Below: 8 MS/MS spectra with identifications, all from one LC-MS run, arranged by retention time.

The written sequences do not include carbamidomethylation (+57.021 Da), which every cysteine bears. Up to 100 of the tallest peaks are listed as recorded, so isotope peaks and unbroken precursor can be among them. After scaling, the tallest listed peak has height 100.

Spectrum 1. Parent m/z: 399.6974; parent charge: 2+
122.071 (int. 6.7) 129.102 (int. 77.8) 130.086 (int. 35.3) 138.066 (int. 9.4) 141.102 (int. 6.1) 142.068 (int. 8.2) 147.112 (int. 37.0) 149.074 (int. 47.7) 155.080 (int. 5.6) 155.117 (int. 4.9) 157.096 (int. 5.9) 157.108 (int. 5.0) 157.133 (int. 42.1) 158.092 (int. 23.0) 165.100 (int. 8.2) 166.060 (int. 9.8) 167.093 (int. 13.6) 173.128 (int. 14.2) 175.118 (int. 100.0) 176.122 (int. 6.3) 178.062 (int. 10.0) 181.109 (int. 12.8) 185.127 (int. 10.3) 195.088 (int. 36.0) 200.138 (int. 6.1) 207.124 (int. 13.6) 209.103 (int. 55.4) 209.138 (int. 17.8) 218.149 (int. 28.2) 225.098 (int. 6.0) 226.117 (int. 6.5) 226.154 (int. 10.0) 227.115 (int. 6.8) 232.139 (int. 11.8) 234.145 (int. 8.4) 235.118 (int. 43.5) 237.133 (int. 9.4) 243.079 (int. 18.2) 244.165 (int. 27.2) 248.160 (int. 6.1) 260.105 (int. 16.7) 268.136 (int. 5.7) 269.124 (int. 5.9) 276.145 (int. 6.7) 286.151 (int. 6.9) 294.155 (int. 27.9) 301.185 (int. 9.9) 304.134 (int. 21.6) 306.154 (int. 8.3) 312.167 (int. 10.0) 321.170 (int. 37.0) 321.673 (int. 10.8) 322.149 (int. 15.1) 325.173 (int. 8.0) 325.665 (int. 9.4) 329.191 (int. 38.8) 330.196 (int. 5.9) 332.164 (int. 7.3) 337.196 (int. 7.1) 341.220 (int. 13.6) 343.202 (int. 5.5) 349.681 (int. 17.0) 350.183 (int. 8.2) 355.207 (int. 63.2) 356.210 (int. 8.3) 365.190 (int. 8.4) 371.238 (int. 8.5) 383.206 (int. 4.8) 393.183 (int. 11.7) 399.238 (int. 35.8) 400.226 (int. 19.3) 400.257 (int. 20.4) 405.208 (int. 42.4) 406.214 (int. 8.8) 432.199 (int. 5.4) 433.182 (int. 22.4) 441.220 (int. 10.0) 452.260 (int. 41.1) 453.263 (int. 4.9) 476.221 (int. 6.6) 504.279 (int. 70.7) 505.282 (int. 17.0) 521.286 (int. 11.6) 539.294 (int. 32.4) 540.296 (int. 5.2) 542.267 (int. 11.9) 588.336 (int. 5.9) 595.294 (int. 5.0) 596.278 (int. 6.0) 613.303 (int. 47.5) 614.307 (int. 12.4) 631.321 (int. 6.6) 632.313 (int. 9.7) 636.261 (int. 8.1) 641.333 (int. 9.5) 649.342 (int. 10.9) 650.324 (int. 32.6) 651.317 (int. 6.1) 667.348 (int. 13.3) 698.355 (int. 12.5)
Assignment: MQSPHAK 0.99
Calculated monoisotopic mass: 797.3854 Da; Intensity explained: 28%; Protein's organism: Mus musculus
Assignments: y1-H2O = 129.102, y1-NH3 = 130.086, y1 = 147.112, y2-H2O = 200.138, y2 = 218.149, b2-NH3 = 243.079, b2 = 260.105, internal PHA = 306.154, internal SPH = 322.149, y6-H2O^2 = 325.173, y6-NH3^2 = 325.665, y3-H2O = 337.196, y3 = 355.207, y3 M+1 = 356.210, y4 = 452.260, y4 M+1 = 453.263, y5-H2O = 521.286, y5 = 539.294, y5 M+1 = 540.296, y6-H2O = 649.342, y6-NH3 = 650.324, y6 = 667.348

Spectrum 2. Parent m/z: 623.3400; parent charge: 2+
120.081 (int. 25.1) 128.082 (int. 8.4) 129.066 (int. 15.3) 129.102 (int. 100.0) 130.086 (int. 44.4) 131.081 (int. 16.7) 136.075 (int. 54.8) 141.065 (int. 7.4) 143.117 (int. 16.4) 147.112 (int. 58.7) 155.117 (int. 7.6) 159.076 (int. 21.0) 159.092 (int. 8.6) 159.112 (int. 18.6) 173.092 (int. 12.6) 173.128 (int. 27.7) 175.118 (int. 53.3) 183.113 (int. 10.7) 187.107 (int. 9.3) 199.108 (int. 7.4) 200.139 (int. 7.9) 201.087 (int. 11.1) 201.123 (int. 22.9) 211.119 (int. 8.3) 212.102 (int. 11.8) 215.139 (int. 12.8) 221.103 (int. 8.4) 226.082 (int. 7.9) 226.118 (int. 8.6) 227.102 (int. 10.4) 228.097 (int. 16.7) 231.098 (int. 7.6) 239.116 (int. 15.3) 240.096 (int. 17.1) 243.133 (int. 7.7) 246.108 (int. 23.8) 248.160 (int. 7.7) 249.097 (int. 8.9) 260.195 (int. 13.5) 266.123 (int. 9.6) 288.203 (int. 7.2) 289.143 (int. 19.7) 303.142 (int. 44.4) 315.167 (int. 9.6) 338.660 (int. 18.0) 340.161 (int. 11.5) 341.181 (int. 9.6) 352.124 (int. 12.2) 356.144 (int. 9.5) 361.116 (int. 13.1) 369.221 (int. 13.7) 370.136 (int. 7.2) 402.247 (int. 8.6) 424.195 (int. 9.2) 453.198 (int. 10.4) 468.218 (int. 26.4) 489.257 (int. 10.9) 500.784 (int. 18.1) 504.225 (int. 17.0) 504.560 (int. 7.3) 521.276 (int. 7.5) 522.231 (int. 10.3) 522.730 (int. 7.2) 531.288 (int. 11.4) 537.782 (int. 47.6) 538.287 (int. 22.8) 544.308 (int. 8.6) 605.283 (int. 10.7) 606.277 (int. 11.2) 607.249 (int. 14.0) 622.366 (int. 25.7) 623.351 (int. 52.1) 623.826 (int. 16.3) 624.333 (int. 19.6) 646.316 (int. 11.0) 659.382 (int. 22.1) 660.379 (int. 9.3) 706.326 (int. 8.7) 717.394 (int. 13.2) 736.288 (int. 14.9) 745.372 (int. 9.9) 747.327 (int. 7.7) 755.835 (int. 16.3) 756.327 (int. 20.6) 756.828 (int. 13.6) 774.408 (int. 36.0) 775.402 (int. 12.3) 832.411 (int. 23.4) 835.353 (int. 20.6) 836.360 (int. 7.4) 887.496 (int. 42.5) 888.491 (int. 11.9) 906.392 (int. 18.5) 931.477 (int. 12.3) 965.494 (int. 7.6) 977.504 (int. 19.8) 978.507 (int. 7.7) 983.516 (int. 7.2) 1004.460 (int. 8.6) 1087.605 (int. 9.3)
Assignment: SASILDKEINR 0.99
Calculated monoisotopic mass: 1244.6725 Da; Intensity explained: 17%; Protein's organism: Mus musculus
Assignments: a2 = 131.081, b2-H2O = 141.065, b2 = 159.076, y1 = 175.118, b3-H2O = 228.097, b3 = 246.108, b4-H2O = 341.181, y3 = 402.247, y4 = 531.288, y9^2 = 544.308, y5 = 659.382, y6 = 774.408, y7 = 887.496, y9 = 1087.605

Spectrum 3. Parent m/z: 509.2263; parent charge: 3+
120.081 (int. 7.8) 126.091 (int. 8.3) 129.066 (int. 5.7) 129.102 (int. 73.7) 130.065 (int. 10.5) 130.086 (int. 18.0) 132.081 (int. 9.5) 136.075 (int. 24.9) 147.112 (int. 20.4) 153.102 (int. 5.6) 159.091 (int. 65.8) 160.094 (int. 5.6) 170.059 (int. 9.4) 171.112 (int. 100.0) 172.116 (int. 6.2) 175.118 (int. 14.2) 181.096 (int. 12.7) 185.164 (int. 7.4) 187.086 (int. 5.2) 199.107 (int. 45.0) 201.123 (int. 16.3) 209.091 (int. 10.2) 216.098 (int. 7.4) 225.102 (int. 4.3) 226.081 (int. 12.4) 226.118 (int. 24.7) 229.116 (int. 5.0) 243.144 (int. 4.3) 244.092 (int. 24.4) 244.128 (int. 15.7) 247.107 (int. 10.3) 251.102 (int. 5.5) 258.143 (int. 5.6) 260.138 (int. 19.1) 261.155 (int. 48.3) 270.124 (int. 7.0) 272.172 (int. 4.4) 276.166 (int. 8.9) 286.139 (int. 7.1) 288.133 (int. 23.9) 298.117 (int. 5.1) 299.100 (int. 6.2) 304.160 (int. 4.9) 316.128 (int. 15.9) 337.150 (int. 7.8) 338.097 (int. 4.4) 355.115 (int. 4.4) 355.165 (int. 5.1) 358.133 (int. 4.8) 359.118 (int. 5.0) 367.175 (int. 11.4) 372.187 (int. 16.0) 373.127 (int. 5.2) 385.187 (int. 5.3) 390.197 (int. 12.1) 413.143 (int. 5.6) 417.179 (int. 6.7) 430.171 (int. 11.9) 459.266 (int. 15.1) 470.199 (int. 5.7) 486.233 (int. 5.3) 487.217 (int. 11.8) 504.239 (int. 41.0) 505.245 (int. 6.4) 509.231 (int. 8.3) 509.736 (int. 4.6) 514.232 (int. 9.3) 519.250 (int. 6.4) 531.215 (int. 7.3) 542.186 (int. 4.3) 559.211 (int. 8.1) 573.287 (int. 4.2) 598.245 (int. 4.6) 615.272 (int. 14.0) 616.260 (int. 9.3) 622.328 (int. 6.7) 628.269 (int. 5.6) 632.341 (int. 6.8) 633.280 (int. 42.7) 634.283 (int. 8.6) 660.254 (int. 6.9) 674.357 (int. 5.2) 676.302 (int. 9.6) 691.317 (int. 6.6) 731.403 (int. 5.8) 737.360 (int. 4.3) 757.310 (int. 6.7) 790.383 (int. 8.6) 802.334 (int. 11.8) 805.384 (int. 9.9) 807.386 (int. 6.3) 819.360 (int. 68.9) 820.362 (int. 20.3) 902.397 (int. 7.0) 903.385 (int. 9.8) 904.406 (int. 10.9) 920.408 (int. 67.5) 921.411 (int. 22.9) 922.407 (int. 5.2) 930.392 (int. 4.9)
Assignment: QYEYHMQLEER 0.90
Calculated monoisotopic mass: 1524.6667 Da; Intensity explained: 4%; Protein's organism: Mus musculus
Assignments: Imm-Y = 136.075, y1 = 175.118, y2 = 304.160, precursor^3 = 509.231, y6 = 805.384

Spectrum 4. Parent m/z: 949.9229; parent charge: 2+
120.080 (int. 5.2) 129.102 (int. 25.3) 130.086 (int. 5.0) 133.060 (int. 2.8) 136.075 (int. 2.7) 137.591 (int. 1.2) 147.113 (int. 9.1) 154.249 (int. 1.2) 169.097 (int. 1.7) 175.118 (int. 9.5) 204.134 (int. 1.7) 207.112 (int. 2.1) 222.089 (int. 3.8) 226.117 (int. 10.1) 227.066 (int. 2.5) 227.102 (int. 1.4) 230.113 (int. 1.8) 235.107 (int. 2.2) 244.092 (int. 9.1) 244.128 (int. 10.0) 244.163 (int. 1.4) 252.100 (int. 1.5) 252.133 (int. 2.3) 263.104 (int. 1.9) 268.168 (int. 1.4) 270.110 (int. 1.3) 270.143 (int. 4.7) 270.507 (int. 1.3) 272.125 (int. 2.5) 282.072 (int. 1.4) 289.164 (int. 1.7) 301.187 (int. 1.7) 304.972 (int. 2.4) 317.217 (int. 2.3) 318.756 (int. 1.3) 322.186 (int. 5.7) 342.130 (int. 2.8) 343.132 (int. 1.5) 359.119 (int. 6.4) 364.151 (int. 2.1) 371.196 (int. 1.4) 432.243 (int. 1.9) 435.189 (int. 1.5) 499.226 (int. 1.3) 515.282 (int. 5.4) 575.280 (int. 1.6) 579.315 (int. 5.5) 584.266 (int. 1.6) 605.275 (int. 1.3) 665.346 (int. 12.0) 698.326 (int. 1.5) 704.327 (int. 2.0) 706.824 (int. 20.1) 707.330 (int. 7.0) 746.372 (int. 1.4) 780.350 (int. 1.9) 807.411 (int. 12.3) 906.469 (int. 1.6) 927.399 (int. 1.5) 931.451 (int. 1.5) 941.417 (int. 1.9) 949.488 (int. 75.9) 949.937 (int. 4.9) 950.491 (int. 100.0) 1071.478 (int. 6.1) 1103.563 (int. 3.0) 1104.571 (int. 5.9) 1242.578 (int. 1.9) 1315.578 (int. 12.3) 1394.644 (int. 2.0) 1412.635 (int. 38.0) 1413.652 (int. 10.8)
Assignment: DQDKPPFGSFDSGASTSR 0.90
Calculated monoisotopic mass: 1897.8442 Da; Intensity explained: 25%; Protein's organism: Mus musculus
Assignments: Imm-F = 120.080, y1 = 175.118, b2-NH3 = 227.066, b2 = 244.092, b3 = 359.119, b5 = 584.266, y14^2 = 706.824, y14^2 M+1 = 707.330, y8 = 780.350, precursor-NH3^2 = 941.417, y11 = 1071.478, y13 = 1315.578, y14-H2O = 1394.644, y14 = 1412.635

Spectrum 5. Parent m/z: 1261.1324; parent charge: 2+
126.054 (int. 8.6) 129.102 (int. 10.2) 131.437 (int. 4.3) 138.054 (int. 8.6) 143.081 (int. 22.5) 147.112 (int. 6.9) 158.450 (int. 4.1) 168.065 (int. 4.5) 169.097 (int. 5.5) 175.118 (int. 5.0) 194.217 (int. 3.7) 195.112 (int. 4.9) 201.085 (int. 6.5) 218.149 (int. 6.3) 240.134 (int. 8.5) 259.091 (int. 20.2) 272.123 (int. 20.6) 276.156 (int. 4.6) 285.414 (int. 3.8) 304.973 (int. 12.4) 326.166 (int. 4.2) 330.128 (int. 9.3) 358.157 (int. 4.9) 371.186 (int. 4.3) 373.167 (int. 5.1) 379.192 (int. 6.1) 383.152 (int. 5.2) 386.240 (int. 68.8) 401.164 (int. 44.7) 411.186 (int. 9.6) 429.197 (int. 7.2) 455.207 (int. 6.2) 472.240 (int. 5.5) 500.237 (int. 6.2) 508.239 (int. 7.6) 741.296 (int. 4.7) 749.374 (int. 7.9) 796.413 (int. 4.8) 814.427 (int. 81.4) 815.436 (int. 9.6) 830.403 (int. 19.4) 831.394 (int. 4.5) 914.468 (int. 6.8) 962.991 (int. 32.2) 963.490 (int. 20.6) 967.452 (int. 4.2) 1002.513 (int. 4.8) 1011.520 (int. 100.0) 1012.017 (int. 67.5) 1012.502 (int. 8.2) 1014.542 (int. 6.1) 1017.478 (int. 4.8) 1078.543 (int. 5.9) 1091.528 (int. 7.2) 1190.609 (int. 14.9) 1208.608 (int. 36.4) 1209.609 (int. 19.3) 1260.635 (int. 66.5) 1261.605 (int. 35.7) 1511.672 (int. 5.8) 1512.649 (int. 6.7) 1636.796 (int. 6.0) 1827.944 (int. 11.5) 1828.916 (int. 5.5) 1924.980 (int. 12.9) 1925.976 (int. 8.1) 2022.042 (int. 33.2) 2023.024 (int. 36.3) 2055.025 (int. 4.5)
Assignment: AAEEVPPPSEGLASTATVPETTPAAK 0.90
Calculated monoisotopic mass: 2520.2595 Da; Intensity explained: 64%; Protein's organism: Mus musculus
Assignments: y1-H2O = 129.102, b2 = 143.081, y1 = 147.112, internal PA = 169.097, internal PP = 195.112, internal AE = 201.085, y2 = 218.149, internal PAA = 240.134, internal EE = 259.091, b3 = 272.123, internal AEE = 330.128, internal EEV = 358.157, a4 = 373.167, b4-H2O = 383.152, y4 = 386.240, b4 = 401.164, internal PPSE = 411.186, internal AEEV = 429.197, a5 = 472.240, b5 = 500.237, internal PPPSE = 508.239, y8-H2O = 796.413, y8 = 814.427, y8 M+1 = 815.436, y19^2 = 914.468, y20^2 = 962.991, y20^2 M+1 = 963.490, y21-H2O^2 = 1002.513, y21^2 = 1011.520, y21^2 M+1 = 1012.017, y10 = 1014.542, y19 = 1827.944, y20 = 1924.980, y20 M+1 = 1925.976, y21 = 2022.042

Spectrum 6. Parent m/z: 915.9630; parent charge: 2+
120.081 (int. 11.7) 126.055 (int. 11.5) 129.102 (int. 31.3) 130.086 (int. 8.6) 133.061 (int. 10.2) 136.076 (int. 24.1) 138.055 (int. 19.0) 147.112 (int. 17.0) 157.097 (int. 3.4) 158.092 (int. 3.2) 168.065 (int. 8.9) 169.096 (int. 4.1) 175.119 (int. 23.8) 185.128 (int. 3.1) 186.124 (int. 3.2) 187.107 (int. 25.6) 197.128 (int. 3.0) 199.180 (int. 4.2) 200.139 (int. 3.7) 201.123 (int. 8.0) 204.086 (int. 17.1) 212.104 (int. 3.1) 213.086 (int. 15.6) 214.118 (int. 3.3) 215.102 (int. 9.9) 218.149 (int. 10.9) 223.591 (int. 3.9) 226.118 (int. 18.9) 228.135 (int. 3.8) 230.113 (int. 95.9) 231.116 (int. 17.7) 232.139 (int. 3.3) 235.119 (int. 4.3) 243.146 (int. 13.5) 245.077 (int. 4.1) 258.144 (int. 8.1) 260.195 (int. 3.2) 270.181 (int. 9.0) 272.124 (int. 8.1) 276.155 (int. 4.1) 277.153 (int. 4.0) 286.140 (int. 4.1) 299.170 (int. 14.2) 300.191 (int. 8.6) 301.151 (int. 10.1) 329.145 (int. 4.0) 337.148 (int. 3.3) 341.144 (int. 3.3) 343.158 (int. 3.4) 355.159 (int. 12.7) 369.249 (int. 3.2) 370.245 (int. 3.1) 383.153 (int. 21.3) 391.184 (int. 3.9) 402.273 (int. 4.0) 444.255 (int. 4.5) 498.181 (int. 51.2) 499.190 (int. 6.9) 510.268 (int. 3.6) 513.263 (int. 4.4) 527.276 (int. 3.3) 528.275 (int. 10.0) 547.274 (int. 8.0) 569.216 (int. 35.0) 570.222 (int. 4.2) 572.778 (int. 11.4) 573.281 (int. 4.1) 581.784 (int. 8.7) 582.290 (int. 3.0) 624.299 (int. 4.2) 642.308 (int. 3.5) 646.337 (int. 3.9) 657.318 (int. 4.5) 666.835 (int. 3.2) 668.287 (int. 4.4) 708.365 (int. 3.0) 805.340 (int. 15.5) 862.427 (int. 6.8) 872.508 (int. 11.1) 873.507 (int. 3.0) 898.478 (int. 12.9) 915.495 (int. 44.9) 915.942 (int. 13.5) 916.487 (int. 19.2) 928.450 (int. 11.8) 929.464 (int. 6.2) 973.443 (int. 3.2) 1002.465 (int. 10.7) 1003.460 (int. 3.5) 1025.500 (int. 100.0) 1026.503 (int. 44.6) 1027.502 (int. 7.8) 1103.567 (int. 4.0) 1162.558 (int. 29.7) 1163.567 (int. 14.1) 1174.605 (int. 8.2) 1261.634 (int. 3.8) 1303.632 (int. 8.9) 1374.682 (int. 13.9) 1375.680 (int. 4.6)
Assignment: DVNKAEALQMEAEALAK 0.99
Calculated monoisotopic mass: 1829.9193 Da; Intensity explained: 17%; Protein's organism: Mus musculus
Assignments: y1-H2O = 129.102, y1-NH3 = 130.086, y1 = 147.112, a2 = 187.107, y2-H2O = 200.139, y2-NH3 = 201.123, b2 = 215.102, y2 = 218.149, a3 = 301.151, b3 = 329.145, y4 = 402.273, b5-H2O = 510.268, b5 = 528.275, b12-NH3^2 = 642.308, b6 = 657.318, y8 = 862.427, y9-NH3 = 973.443, y10 = 1103.567, y11 = 1174.605, y12 = 1303.632, y13 = 1374.682, y13 M+1 = 1375.680

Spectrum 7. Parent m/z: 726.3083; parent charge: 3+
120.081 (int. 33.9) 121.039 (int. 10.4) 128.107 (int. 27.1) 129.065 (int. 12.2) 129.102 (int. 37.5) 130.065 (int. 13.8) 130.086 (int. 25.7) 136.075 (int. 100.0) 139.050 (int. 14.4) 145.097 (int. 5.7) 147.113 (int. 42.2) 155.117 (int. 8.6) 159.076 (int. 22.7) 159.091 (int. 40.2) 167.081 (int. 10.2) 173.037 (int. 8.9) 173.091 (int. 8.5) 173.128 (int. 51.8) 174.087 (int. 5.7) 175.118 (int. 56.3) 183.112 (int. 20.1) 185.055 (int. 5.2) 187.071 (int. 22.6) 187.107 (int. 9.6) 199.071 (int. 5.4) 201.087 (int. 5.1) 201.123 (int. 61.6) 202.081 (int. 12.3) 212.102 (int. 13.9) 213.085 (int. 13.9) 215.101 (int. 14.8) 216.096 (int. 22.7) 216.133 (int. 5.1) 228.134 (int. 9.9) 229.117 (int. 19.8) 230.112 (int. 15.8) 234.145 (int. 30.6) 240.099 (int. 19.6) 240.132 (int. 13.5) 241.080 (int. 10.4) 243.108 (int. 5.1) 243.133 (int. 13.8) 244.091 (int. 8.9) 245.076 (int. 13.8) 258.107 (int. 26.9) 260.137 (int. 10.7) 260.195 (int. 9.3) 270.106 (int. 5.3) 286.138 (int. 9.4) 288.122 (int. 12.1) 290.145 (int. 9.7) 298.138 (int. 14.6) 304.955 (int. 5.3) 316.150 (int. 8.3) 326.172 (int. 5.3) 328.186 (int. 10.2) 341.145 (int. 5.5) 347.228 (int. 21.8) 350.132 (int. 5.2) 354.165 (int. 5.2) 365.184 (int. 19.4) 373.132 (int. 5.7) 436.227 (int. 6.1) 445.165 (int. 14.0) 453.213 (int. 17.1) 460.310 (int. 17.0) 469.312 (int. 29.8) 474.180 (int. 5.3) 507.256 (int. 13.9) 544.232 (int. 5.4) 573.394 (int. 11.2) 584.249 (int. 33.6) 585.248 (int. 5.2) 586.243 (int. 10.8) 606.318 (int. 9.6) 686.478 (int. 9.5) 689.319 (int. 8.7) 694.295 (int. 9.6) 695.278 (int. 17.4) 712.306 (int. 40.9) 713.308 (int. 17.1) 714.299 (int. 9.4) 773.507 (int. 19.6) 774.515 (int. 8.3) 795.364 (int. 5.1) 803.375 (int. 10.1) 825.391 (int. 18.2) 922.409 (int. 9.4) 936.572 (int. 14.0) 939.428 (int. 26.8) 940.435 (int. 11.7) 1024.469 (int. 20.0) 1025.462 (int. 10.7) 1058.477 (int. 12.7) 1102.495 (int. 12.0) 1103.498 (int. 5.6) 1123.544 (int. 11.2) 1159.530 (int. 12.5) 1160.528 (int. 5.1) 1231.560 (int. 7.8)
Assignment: NSDGAVTWDEYNIQMYDR 0.99
Calculated monoisotopic mass: 2175.9167 Da; Intensity explained: 31%; Protein's organism: Mus musculus
Assignments: Imm-Y = 136.075, Imm-W = 159.091, a2 = 174.087, y1 = 175.118, b2-NH3 = 185.055, b2 = 202.081, internal GAV = 228.134, internal DGA = 244.091, y2 = 290.145, b5 = 445.165, y3 = 453.213, b6 = 544.232, y4 = 584.249, y4 M+1 = 585.248, y5-H2O = 694.295, y5-NH3 = 695.278, y5 = 712.306, y5 M+1 = 713.308, y6 = 825.391, y7-NH3 = 922.409, y7 = 939.428, y7 M+1 = 940.435, y8 = 1102.495, y8 M+1 = 1103.498

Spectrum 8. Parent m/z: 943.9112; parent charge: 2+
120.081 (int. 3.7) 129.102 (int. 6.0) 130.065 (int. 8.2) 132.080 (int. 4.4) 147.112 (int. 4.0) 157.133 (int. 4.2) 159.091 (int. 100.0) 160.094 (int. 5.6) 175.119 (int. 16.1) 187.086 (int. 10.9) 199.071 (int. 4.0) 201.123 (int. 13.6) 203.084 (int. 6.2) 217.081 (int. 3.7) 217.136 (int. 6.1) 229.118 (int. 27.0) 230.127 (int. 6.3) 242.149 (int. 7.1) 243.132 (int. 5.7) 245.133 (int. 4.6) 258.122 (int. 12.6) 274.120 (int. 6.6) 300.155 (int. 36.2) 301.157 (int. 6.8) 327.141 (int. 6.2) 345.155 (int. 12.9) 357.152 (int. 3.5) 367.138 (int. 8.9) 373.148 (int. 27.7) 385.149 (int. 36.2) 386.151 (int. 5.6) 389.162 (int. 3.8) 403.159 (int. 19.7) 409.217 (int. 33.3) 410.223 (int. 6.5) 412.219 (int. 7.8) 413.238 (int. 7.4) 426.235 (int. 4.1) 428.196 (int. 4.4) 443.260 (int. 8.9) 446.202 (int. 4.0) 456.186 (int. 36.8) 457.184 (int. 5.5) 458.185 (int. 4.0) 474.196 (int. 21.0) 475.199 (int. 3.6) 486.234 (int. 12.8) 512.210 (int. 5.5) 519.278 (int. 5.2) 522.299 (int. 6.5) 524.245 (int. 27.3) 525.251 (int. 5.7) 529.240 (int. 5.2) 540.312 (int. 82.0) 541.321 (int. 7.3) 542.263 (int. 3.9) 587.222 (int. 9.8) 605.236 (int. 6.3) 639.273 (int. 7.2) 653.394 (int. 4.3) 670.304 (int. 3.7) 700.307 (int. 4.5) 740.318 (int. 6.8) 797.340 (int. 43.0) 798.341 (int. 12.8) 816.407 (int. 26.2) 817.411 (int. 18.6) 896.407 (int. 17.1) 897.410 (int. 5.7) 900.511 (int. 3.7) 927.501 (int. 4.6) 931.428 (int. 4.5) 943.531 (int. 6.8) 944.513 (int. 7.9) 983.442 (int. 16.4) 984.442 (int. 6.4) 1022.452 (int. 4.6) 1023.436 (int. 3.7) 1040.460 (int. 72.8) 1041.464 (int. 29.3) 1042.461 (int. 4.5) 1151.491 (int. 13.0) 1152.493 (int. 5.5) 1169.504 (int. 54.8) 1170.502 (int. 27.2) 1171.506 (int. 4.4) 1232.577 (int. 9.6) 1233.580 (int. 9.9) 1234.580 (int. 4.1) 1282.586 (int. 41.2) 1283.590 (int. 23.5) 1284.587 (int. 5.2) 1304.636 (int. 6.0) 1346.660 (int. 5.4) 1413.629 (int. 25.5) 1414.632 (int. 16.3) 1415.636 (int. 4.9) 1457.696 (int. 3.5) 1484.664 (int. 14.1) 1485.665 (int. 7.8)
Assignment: ESWAMLEGSVGTDDSFR 0.99
Calculated monoisotopic mass: 1885.8152 Da; Intensity explained: 69%; Protein's organism: Mus musculus
Assignments: Imm-F = 120.081, Imm-W = 159.091, Imm-W M+1 = 160.094, y1 = 175.119, b2-H2O = 199.071, internal AM = 203.084, b2 = 217.081, internal ML-CO = 217.136, internal WA-CO = 230.127, internal LE = 243.132, internal ML = 245.133, internal WA = 258.122, internal SW = 274.120, internal LEG = 300.155, internal LEG M+1 = 301.157, internal SWA-H2O = 327.141, internal SWA = 345.155, b3-H2O = 385.149, b3-H2O M+1 = 386.151, internal WAM = 389.162, b3 = 403.159, y3 = 409.217, y3 M+1 = 410.223, a4 = 446.202, b4-H2O = 456.186, b4 = 474.196, b4 M+1 = 475.199, y4 = 524.245, y4 M+1 = 525.251, b5-H2O = 587.222, b5 = 605.236, y5 = 639.273, b6-H2O = 700.307, y6 = 740.318, y7 = 797.340, y7 M+1 = 798.341, y8 = 896.407, y8 M+1 = 897.410, y9 = 983.442, y9 M+1 = 984.442, y10-H2O = 1022.452, y10-NH3 = 1023.436, y10 = 1040.460, y10 M+1 = 1041.464, y10 M+2 = 1042.461, y11-H2O = 1151.491, y11-H2O M+1 = 1152.493, y11 = 1169.504, y11 M+1 = 1170.502, y11 M+2 = 1171.506, y12 = 1282.586, y12 M+1 = 1283.590, y12 M+2 = 1284.587, y13 = 1413.629, y13 M+1 = 1414.632, y13 M+2 = 1415.636, y14 = 1484.664, y14 M+1 = 1485.665

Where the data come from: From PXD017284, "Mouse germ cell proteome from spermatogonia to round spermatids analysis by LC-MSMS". In terms of species, the sample is from Mus musculus. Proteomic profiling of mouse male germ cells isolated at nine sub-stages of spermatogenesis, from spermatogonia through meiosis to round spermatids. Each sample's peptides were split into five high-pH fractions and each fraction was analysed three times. Lysis in urea/thiourea/SDS buffer, DTT reduction, IAM alkylation, trypsin digestion; high-pH reversed-phase fractionation into five fractions; Ultimate 3000 nanoLC with Q Exactive HF data-dependent MS/MS. Experimental condition: material: male germ cells; fraction: fraction 1. The proteins underwent trypsin digestion. Recorded with HCD fragmentation (instrument: Q Exactive HF).